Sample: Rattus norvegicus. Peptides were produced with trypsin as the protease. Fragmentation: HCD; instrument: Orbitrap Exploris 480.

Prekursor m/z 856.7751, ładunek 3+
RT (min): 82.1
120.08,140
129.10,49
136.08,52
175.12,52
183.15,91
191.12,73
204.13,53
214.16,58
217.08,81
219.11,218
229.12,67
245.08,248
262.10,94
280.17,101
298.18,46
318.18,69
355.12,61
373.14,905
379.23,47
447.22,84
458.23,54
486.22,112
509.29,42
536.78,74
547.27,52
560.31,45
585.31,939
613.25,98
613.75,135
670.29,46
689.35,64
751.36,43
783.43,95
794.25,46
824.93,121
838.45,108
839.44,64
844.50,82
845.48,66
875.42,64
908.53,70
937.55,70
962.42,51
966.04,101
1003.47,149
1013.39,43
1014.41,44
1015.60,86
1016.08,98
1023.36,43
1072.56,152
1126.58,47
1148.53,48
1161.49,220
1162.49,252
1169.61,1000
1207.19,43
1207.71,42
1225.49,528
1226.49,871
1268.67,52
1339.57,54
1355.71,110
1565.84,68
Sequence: FAVELEGEQPISVPPSTNHVVYR 99%
Modifications: none; Formula: C116H178N30O36; Precursor mass error: +0.6 ppm; Explained intensity: 41%; Bond coverage: 12 of 22; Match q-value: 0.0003; Order not fixed by the main ion series: F1-A2, G7-E8, P10-I11, P15-Y22
Fragment assignments:
120.08,140 <imm. F>
129.10,49 <n/a>
136.08,52 <imm. Y>
175.12,52 <y(1)>
183.15,91 <n/a>
191.12,73 <a(2)>
204.13,53 <n/a>
214.16,58 <n/a>
217.08,81 <n/a>
219.11,218 <b(2)>
229.12,67 <n/a>
245.08,248 <n/a>
262.10,94 <n/a>
280.17,101 <internal PIS-H2O>
298.18,46 <internal PIS>
318.18,69 <b(3)>
355.12,61 <n/a>
373.14,905 <n/a>
379.23,47 <n/a>
447.22,84 <b(4)>
458.23,54 <n/a>
486.22,112 <n/a>
509.29,42 <n/a>
536.78,74 <y(9)++>
547.27,52 <n/a>
560.31,45 <b(5)>
585.31,939 <y(10)++>
613.25,98 <n/a>
613.75,135 <n/a>
670.29,46 <n/a>
689.35,64 <b(6)>
751.36,43 <n/a>
783.43,95 <y(14)++>
794.25,46 <n/a>
824.93,121 <n/a>
838.45,108 <y(15)-H2O++>
839.44,64 <n/a>
844.50,82 <n/a>
845.48,66 <n/a>
875.42,64 <b(8)>
908.53,70 <n/a>
937.55,70 <n/a>
962.42,51 <n/a>
966.04,101 <n/a>
1003.47,149 <b(9)>
1013.39,43 <n/a>
1014.41,44 <n/a>
1015.60,86 <n/a>
1016.08,98 <n/a>
1023.36,43 <n/a>
1072.56,152 <y(9)>
1126.58,47 <n/a>
1148.53,48 <n/a>
1161.49,220 <n/a>
1162.49,252 <n/a>
1169.61,1000 <y(10)>
1207.19,43 <n/a>
1207.71,42 <n/a>
1225.49,528 <n/a>
1226.49,871 <n/a>
1268.67,52 <y(11)>
1339.57,54 <n/a>
1355.71,110 <y(12)>
1565.84,68 <y(14)>
Apparently also in the isolation window: DEQIPDGM[Oxidation]C[Methylthio]IDVEGK/2 at m/z 855.86, with y(2) = 204.13; b(2) = 245.08; b(3) = 373.14; b(4) = 486.22; y(5) = 547.27; y(11) = 1225.49